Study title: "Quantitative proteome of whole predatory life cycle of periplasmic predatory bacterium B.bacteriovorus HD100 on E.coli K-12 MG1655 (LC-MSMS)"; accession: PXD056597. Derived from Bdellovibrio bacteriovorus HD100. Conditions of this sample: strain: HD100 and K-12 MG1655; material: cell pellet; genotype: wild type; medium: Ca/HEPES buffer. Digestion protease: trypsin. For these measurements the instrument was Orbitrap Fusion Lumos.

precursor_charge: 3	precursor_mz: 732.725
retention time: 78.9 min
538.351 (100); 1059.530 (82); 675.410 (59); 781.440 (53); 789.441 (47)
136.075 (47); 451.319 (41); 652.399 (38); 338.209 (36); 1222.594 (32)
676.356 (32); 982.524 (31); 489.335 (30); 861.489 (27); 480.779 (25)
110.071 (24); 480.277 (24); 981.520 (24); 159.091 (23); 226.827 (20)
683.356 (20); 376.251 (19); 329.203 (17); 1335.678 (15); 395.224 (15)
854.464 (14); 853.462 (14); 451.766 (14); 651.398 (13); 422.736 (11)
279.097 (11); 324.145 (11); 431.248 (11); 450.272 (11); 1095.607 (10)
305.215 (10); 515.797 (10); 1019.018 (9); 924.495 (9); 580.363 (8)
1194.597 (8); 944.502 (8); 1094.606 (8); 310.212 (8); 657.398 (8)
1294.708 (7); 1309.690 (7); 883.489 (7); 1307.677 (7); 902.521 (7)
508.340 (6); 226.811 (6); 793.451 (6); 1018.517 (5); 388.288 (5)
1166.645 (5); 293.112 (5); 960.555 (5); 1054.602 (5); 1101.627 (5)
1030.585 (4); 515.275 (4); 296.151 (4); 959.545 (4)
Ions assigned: {"451.319": "y1 +K[+304.2071]", "538.351": "y2 +S", "675.410": "y3 +H", "338.209": "y3^2", "861.489": "y4 +W", "431.248": "y4^2", "376.251": "b1 +[+304.2071]-A", "489.335": "b2 +L", "652.399": "b3 +Y", "781.440": "b4 +E", "944.502": "b5 +Y", "1059.530": "b6 +D", "1222.594": "b7 +Y", "1335.678": "b8 +I", "657.398": "y3-H2O", "329.203": "y3-H2O^2", "422.736": "y4-NH3^2", "1194.597": "a7", "1307.677": "a8", "279.097": "internal-YD", "293.112": "internal-YE", "296.151": "internal-WH-CO", "324.145": "internal-WH", "110.071": "imm(H)", "136.075": "imm(Y)", "159.091": "imm(W)", "305.215": "tag ion"}
Candidates, best first:
* [+304.2071]-ALYEYDYIWHSK[+304.2071] [near certain, 99%]
PTMs: a TMTpro tag on the N-terminus and a TMTpro tag on K12
Elemental formula: C93[13C]14H152N18[15N]4O27
Matched intensity: 62%
Source protein: PilZ domain-containing protein (Bd3100, Q6MIQ1)
Species: Bdellovibrio bacteriovorus
Residues whose order the peaks leave open: none